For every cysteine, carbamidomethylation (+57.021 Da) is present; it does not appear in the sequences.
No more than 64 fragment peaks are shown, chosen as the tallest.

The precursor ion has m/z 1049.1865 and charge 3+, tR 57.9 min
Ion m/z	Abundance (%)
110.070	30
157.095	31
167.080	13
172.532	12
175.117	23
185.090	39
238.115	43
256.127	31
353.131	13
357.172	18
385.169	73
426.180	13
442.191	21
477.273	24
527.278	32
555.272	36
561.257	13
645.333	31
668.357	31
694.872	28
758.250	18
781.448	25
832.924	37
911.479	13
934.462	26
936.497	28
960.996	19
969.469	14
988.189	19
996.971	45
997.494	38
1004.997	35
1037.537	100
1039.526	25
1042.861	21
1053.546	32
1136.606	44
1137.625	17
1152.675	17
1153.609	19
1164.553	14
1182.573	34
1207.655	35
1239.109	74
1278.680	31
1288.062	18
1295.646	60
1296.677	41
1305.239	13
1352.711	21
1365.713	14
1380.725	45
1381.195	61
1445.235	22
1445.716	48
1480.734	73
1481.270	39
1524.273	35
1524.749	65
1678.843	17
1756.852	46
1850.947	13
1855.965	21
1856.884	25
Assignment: PSAEGLLLEELHVFEDSAAVTSMQISSKR at M+1
Confidence: 0.90
Also possible: nothing close
Chemical formula: C136H222N36O47S; Calculated monoisotopic mass: 3143.5809 Da; Share of listed intensity explained: 65%; Bonds covered: 20 of 28; From protein: Semaphorin-3B (SEMA3B, Q13214); Protein's organism: Homo sapiens; Order not fixed by the main ion series: L11-H12, F14-E15, S22-I25, S26-K28
Interpreted peaks: 175.117: y(1) +R, 477.273: y(4) +SSK, 936.497: y(8), 1037.537: y(9) +T, 1136.606: y(10) +V, 1207.655: y(11) +A, 1278.680: y(12) +A, 1365.713: y(13) +S, 1480.734: y(14) +D, 1756.852: y(16) +FE, 1053.546: y(19)²⁺ +LHV, 1182.573: y(21)²⁺ +EE, 1239.109: y(22)²⁺ +L, 1295.646: y(23)²⁺ +L, 1380.725: y(25)²⁺ +GL, 1445.235: y(26)²⁺ +E, 1524.273: y(28)²⁺ +SA, 185.090: b(2) +PS, 256.127: b(3) +A, 385.169: b(4) +E, 442.191: b(5) +G, 555.272: b(6) +L, 668.357: b(7) +L, 781.448: b(8) +L, 1039.526: b(10) +EE, 645.333: b(12)²⁺ +LH, 694.872: b(13)²⁺ +V, 832.924: b(15)²⁺ +FE, 969.469: b(18)²⁺ +DSA, 1004.997: b(19)²⁺ +A, 167.080: b(2)-H2O, 238.115: b(3)-H2O, 157.095: a(2), 527.278: a(6), 1042.861: p-H2O³⁺, 110.070: imm H

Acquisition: The sample under study is from Homo sapiens. Protease: trypsin. Fragmentation: HCD.